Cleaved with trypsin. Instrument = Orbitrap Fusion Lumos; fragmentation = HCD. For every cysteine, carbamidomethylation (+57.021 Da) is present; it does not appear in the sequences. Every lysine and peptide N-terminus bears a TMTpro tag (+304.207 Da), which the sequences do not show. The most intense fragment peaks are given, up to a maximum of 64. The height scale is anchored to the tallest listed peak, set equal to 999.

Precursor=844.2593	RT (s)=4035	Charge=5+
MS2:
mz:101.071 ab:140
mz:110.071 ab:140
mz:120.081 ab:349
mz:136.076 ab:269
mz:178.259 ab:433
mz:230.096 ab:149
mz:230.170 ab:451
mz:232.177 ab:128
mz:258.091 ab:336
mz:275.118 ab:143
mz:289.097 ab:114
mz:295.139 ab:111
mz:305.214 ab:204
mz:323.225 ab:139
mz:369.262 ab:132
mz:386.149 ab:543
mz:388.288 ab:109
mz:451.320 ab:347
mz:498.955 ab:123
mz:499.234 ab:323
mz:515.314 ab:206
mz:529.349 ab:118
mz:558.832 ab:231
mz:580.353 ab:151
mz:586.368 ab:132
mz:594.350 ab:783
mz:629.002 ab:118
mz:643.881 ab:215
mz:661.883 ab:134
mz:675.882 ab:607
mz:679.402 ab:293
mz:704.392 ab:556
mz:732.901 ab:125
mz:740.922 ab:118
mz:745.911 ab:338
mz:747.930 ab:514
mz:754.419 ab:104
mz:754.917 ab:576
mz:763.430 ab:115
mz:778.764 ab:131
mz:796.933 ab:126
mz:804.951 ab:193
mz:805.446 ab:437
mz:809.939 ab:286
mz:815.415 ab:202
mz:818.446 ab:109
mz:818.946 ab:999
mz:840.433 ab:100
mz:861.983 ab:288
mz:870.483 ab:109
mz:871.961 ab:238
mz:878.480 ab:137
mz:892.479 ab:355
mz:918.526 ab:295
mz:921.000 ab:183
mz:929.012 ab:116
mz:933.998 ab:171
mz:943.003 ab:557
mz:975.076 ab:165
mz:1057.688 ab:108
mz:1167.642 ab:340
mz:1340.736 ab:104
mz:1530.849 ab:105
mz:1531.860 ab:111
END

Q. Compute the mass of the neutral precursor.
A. With 1.00728 as the proton mass, (m/z − 1.00728) × 5 = 4216.260 Da.

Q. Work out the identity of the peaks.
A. 451.320 is y1 +K, 1057.688 is y4 +SSK, 529.349 is y4++, 586.368 is y5++ +N, 804.951 is y9++, 369.262 is b1++ +K, 515.314 is b3++ +YE, 558.832 is b4++ +S, 594.350 is b5++ +A, 675.882 is b6++ +Y, 704.392 is b7++ +G, 754.917 is b8++ +T, 818.946 is b9++ +Q, 892.479 is b10++ +F, 943.003 is b11++ +T, 745.911 is b8-H2O++, 809.939 is b9-H2O++, 933.998 is b11-H2O++, 230.096 is int. PC-CO, 258.091 is int. PC, 289.097 is int. CQ, 386.149 is int. PCQ, 499.234 is int. PCQL, 101.071 is Q immonium, 110.071 is H immonium, 120.081 is F immonium, 136.076 is Y immonium, 305.214 is whole tag

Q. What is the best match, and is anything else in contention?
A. KYESAYGTQFTPCQLLLDHANNSSKK
Certainty: very high